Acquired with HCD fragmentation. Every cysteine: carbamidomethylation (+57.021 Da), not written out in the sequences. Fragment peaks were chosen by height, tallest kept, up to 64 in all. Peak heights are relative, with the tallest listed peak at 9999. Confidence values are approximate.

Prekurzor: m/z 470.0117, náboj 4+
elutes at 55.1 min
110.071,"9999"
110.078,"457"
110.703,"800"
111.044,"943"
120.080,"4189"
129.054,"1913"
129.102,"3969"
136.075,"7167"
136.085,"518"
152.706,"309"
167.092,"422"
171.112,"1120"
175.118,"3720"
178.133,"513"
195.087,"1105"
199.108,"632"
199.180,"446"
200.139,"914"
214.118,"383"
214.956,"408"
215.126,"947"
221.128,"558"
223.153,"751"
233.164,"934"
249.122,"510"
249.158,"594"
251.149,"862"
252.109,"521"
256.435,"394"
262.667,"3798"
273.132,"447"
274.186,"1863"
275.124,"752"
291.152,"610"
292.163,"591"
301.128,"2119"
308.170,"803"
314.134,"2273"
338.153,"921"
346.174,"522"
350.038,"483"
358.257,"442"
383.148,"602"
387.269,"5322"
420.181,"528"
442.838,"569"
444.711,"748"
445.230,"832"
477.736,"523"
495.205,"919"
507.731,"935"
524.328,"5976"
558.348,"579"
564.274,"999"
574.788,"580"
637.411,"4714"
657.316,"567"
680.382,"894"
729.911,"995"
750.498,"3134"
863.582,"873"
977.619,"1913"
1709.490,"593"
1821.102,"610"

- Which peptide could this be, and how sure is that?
  #1 FDRVNMHNLLIHLVR | secure, 99%

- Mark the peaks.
  imm(H) (110.07); y4 (524.33); y3 (387.27); y5 (637.41); imm(F) (120.08); y4^2 (262.67); y1 (175.12); y6 (750.50); y8 (977.62); y2 (274.19); b9^2 (564.27); y12^2 (729.91); b8^2 (507.73); y11^2 (680.38); y7 (863.58); int. IH (251.15); int. IH-CO (223.15); int. NMH (383.15); int. HN (252.11); int. VN (214.12)

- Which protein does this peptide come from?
  Coiled-coil domain-containing protein 183 (CCDC183, Q5T5S1), residues 101 to 115.

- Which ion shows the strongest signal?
  The identity of the m/z 110.071 peak is imm(H): the immonium ion of histidine.